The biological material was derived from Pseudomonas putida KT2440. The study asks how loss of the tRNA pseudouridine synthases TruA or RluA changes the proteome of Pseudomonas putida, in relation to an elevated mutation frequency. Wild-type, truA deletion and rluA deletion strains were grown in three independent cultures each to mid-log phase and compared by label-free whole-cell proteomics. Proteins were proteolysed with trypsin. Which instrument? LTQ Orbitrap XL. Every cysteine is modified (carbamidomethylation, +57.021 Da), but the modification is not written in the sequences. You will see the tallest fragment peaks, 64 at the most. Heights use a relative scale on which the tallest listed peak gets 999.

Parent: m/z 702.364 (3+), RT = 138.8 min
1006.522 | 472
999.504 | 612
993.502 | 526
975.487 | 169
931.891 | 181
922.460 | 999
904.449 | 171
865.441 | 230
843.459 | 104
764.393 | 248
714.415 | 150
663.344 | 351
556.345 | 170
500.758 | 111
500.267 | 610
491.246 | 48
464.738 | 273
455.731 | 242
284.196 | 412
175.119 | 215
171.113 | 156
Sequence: TNRMPLGSAALAGTTYPIDR
ID confidence: 90%
PTMs: none | Chemical formula: C90H149N27O29S | Calculated mass: 2104.0735 Da | Matched intensity: 63% | Source protein: Argininosuccinate lyase (argH, P59618) | Protein's organism: Pseudomonas putida
Peak labels:
- 175.12: y_1
- 455.73: b_9-18^2
- 464.74: b_9^2
- 491.25: b_10-18^2
- 663.34: y_5
- 764.39: y_6
- 865.44: y_7
- 904.45: y_8-18
- 922.46: y_8
- 975.49: y_9-18
- 993.50: y_9
- 999.50: b_10
Further peaks fit a co-eluting peptide: VALIYEGTPGLAAK (2+), giving b_2 171.11, b_3 284.20, y_6 556.35, y_8 714.42, y_9 843.46, y_10 1006.52